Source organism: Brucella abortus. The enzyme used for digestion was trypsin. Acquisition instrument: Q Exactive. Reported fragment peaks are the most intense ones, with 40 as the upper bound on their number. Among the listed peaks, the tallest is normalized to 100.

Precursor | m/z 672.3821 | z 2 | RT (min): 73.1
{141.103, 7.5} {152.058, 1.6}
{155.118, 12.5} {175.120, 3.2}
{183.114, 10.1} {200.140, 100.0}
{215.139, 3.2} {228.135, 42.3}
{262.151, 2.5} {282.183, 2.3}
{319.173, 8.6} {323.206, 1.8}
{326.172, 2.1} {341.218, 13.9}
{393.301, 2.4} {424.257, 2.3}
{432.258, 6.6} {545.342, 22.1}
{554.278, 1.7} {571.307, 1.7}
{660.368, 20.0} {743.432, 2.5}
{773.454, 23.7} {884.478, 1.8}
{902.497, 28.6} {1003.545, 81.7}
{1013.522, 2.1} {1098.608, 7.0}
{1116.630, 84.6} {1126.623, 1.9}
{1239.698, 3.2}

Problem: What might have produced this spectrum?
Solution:
  NILTELDLLGSR	0.99

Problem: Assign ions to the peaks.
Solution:
175.120 → y1
200.140 → a2
215.139 → int LT
228.135 → b2
262.151 → y2
319.173 → y3
323.206 → b3-H2O
341.218 → b3
424.257 → b4-H2O
432.258 → y4
545.342 → y5
554.278 → b5-NH3
571.307 → b5
660.368 → y6
773.454 → y7
884.478 → y8-H2O
902.497 → y8
1003.545 → y9
1098.608 → y10-H2O
1116.630 → y10

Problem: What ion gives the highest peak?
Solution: For m/z 200.140, the assignment is a2: the first 2 residues (NI), charge 1+, minus CO.

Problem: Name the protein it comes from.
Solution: Peptidase, M24 family (BruAb1_1520, Q57BY6), residues 100 to 111.

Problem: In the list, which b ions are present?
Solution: b2, b3 and b5.

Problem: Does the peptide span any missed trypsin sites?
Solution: Missed sites: 0.